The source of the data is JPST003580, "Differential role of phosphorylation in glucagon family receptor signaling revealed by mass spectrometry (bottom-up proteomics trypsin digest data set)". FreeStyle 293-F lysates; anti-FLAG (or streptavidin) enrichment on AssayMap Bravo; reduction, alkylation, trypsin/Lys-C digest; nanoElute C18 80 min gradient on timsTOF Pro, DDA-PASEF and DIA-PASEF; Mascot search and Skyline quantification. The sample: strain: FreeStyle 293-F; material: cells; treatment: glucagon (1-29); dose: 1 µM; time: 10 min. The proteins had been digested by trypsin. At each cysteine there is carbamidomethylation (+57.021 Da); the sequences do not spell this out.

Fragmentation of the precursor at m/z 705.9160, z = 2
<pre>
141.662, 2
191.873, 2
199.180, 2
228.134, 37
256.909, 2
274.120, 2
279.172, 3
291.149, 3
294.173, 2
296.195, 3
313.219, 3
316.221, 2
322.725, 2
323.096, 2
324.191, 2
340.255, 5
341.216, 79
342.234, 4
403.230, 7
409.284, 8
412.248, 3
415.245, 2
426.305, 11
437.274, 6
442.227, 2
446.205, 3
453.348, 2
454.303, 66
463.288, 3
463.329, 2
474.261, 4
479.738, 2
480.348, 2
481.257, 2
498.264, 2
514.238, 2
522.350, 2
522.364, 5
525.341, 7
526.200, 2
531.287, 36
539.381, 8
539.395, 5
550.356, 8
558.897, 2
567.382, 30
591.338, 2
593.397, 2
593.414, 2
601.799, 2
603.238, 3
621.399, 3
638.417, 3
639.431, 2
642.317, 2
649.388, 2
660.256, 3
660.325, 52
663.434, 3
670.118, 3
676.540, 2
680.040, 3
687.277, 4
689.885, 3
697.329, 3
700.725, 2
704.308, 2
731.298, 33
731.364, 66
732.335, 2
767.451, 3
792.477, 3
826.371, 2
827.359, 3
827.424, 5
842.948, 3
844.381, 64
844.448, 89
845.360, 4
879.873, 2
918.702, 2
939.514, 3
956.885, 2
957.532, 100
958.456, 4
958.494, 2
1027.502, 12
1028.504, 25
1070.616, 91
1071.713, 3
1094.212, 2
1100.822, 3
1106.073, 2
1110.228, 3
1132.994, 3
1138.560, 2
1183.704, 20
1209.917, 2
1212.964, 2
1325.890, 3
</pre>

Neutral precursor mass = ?
Neutral mass: 1409.817 Da; formula: (m/z − 1.00728) × 2.

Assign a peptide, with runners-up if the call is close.
LNIIIIAEGAIDR [0.99]

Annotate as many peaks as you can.
b2 at 228.134, a3 at 313.219, b3-17 at 324.191, b3 at 341.216, y3 at 403.230, a4 at 426.305, b4-17 at 437.274, b4 at 454.303, y4 at 474.261, y5 at 531.287, b5-17 at 550.356, b5 at 567.382, y6-18 at 642.317, y6 at 660.325, b6-17 at 663.434, y7 at 731.364, y8-17 at 827.424, y8 at 844.448, y9-18 at 939.514, y9 at 957.532, y10 at 1070.616, y11 at 1183.704

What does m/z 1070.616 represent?
m/z 1070.616 is y10: the last 10 residues (IIIAEGAIDR), charge 1+.